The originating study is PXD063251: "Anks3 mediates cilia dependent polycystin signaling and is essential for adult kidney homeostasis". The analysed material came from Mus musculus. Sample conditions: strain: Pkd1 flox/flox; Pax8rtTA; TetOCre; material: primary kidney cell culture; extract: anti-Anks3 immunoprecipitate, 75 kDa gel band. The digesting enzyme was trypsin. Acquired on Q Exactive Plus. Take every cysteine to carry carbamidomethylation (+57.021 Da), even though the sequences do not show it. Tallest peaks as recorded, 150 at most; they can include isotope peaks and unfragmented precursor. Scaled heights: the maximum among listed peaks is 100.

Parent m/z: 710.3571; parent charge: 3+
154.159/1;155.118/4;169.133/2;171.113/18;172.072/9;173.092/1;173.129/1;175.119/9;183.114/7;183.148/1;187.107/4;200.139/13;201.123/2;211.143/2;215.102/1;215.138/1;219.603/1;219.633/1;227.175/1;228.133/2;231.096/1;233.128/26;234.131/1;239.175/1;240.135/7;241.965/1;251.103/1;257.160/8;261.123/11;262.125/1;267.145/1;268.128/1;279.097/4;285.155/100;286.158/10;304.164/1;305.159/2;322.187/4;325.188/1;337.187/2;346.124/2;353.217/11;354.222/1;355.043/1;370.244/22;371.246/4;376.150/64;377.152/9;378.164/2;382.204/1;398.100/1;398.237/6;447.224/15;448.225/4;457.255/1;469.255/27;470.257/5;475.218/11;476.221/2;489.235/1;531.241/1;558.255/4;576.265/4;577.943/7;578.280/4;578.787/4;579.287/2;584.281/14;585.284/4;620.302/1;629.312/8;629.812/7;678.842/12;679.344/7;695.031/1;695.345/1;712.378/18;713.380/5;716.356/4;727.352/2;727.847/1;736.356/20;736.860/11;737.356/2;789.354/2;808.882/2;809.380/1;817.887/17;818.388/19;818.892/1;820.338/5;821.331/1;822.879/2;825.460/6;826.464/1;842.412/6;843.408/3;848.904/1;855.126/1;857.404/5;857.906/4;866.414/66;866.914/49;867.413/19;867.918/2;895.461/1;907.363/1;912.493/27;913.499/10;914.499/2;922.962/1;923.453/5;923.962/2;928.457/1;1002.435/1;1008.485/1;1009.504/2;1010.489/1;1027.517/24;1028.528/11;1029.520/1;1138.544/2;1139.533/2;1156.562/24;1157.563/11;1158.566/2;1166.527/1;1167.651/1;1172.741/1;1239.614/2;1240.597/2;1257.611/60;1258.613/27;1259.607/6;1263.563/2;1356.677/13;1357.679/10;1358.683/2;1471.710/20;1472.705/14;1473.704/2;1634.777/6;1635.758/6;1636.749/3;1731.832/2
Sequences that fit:
#1 LGNLPYDVTEDSIKDFFR, 99%
Modified residues: none
Chemical formula: C97H145N23O31
Theoretical neutral mass: 2128.0477 Da
Share of listed intensity explained: 88%
Backbone bonds with an ion: 17 of 17
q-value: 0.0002
Species: Mus musculus
Assigned peaks: 171.11: b2, 172.07: int(GN), 173.13: int(VT-CO), 175.12: y1, 183.11: int(VT-H2O), 183.15: int(LP-CO), 187.11: int(DV-CO), 200.14: int(NL-CO), 201.12: int(VT), 211.14: int(LP), 215.10: int(DV), 228.13: int(NL), 231.10: int(TE), 233.13: int(PY-CO), 234.13: int(PY-CO) iso1, 251.10: int(YD-CO), 257.16: a3, 261.12: int(PY), 262.13: int(PY) iso1, 267.15: b3-H2O, 268.13: b3-NH3, 279.10: int(YD), 285.16: b3, 286.16: b3 iso1, 305.16: y2-NH3, 322.19: y2, 325.19: int(NLP), 346.12: int(TED), 370.24: a4, 371.25: a4 iso1, 376.15: int(PYD), 377.15: int(PYD) iso1, 378.16: int(YDV), 398.24: b4, 469.26: y3, 470.26: y3 iso1, 475.22: int(PYDV), 476.22: int(PYDV) iso1, 489.24: int(LPYD), 576.27: int(PYDVT), 578.79: y9^2, 579.29: y9^2 iso1, 584.28: y4, 585.28: y4 iso1, 620.30: y10-H2O^2, 629.31: y10^2, 629.81: y10^2 iso1, 678.84: y11^2, 679.34: y11^2 iso1, 695.35: y5-NH3, 712.38: y5, 713.38: y5 iso1, 727.35: y12-H2O^2, 727.85: y12-H2O^2 iso1, 736.36: y12^2, 736.86: y12^2 iso1, 737.36: y12^2 iso2, 808.88: y13-H2O^2, 809.38: y13-H2O^2 iso1, 817.89: y13^2, 818.39: y13^2 iso1, 818.89: y13^2 iso2, 825.46: y6, 826.46: y6 iso1, 857.40: y14-H2O^2, 857.91: y14-H2O^2 iso1, 866.41: y14^2, 866.91: y14^2 iso1, 867.41: y14^2 iso2, 867.92: y14^2 iso3, 895.46: y7-NH3, 912.49: y7, 913.50: y7 iso1, 914.50: y7 iso2, 922.96: y15^2, 1008.49: y17^2, 1009.50: y8-H2O, 1010.49: y8-NH3, 1027.52: y8, 1028.53: y8 iso1, 1138.54: y9-H2O, 1139.53: y9-NH3, 1156.56: y9, 1157.56: y9 iso1, 1158.57: y9 iso2, 1257.61: y10, 1258.61: y10 iso1, 1259.61: y10 iso2, 1356.68: y11, 1357.68: y11 iso1, 1358.68: y11 iso2, 1471.71: y12, 1472.71: y12 iso1, 1473.70: y12 iso2, 1634.78: y13, 1731.83: y14